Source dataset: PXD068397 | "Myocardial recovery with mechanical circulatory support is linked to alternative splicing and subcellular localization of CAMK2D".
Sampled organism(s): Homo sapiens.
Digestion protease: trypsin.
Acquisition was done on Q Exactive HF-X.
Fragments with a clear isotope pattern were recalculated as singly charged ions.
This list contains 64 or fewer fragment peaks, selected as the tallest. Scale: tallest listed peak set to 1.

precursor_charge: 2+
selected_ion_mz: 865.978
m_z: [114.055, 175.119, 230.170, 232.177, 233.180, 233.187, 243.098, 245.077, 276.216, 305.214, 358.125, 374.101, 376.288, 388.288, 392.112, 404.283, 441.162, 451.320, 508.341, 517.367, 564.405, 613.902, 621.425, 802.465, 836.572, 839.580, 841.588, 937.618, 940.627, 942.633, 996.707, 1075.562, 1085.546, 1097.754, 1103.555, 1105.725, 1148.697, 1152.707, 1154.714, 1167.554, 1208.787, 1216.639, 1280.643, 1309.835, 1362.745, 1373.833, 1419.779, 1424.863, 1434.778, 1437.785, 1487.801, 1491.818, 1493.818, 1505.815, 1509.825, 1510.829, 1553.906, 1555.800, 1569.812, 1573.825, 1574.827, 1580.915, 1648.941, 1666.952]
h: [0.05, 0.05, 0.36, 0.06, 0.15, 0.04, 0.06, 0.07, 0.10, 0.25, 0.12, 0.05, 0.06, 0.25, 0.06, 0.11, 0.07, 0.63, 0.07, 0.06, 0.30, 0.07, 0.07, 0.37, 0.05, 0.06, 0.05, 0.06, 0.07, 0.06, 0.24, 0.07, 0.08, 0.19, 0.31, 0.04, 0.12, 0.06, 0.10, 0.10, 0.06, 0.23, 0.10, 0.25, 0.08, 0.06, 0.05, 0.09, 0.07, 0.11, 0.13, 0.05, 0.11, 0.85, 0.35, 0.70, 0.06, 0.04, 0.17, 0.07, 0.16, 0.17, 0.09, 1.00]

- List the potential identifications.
  * (ac)-AEDM(ox)ETK(tmtpro)IK(tmtpro) (confidence 99%)

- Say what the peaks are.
  114.055,b1+
243.098,b2+
305.214,whole tag
358.125,b3+
441.162,b4-CH4SO+
451.320,y1+
564.405,y2+
613.902,y5++
996.707,y3+
1097.754,y4+
1103.555,b7-CH4SO+
1167.554,b7+
1208.787,y5-H2O+
1216.639,b8-CH4SO+
1280.643,b8+
1309.835,y6-CH4SO+
1373.833,y6+
1424.863,y7-CH4SO+
1553.906,y8-CH4SO+

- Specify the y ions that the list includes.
  y1, y2, y3, y4, y5 and y6.

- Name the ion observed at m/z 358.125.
  For m/z 358.125, the assignment is b3+: the first 3 residues (AED), charge 1+.